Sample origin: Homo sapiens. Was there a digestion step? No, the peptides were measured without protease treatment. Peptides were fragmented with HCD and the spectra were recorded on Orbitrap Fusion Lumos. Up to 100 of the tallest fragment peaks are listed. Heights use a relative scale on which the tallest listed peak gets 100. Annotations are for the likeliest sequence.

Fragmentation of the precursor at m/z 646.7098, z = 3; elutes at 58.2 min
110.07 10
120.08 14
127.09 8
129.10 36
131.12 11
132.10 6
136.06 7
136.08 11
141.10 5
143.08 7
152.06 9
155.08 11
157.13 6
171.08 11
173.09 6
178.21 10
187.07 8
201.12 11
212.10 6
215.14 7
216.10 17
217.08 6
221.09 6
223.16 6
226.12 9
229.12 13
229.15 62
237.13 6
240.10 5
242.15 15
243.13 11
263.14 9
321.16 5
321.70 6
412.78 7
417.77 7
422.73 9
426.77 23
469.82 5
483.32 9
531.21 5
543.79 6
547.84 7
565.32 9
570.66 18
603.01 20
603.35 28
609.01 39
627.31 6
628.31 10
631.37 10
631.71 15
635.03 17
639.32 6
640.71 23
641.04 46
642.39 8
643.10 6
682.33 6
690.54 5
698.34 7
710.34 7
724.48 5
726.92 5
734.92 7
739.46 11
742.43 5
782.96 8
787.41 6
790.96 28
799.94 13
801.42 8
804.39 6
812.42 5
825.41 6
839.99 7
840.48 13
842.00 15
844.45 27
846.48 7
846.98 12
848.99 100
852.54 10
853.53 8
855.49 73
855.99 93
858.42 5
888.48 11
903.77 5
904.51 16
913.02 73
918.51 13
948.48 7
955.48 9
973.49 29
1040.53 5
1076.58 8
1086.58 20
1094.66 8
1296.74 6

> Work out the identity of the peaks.
132.10 = y1 +L, 229.15 = y2 +P, 642.39 = y5 +RKE, 321.70 = y5++, 844.45 = y7 +SD, 422.73 = y7++, 973.49 = y8 +E, 1086.58 = y9 +L, 543.79 = y9++, 742.43 = y12++ +RKI, 848.99 = y14++ +NV, 913.02 = y15++ +Q, 609.01 = y15+++, 242.15 = b2 +IQ, 739.46 = b6, 852.54 = b7 +I, 426.77 = b7++, 483.32 = b8++ +L, 1094.66 = b9 +E, 547.84 = b9++, 726.92 = b12++ +SDR, 790.96 = b13++ +K, 855.49 = b14++ +E, 955.48 = y8-H2O, 782.96 = y13-H2O++, 839.99 = y14-H2O++, 840.48 = y14-NH3++, 904.51 = y15-NH3++, 417.77 = b7-H2O++, 846.48 = b14-H2O++, 846.98 = b14-NH3++, 640.71 = parent-H2O+++, 641.04 = parent-NH3+++, 215.14 = LE-CO internal, 217.08 = ES internal, 243.13 = LE internal, 855.99 = b14++ 13C

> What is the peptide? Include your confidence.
{"IQNVRKILESDRKEPL": "firm"}